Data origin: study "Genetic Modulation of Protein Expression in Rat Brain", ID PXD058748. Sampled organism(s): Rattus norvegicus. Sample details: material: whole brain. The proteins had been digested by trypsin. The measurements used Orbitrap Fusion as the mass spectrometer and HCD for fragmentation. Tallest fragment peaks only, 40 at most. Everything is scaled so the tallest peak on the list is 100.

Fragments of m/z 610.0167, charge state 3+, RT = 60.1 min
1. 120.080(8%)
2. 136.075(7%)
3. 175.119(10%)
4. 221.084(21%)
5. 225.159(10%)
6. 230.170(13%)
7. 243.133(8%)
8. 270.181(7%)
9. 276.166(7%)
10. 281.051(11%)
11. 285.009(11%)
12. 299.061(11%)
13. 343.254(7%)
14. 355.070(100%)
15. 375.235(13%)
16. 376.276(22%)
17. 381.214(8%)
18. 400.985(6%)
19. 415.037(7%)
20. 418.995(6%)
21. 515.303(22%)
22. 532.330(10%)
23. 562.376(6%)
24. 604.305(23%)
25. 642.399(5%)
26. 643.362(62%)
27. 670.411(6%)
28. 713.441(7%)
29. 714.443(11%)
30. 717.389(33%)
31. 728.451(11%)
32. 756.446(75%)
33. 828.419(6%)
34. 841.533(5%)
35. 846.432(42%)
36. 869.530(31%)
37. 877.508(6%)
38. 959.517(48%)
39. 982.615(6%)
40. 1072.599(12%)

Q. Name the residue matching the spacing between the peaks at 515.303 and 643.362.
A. Spacing 128.059 -> glutamine (Q), residue mass 128.059.

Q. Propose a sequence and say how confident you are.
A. [+229.1629]-IGDQLLLEINDVTR (secure)

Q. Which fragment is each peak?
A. 175.119 y1; 230.170 whole tag; 243.133 internal LE; 276.166 y2; 343.254 b1; 375.235 y3; 515.303 b3; 604.305 y5; 643.362 b4; 717.389 y6; 728.451 a5; 756.446 b5; 828.419 y7-H2O; 841.533 a6; 846.432 y7; 869.530 b6; 959.517 y8; 982.615 b7; 1072.599 y9

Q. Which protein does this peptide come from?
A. Stomatin-like protein 1 (Stoml1, D4A7E9), residues 193 to 206.

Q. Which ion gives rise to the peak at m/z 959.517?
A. The annotation at m/z 959.517 is y8, which stands for the last 8 residues (LEINDVTR), charge 1+.

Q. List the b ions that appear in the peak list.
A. b1, b3, b4, b5, b6 and b7.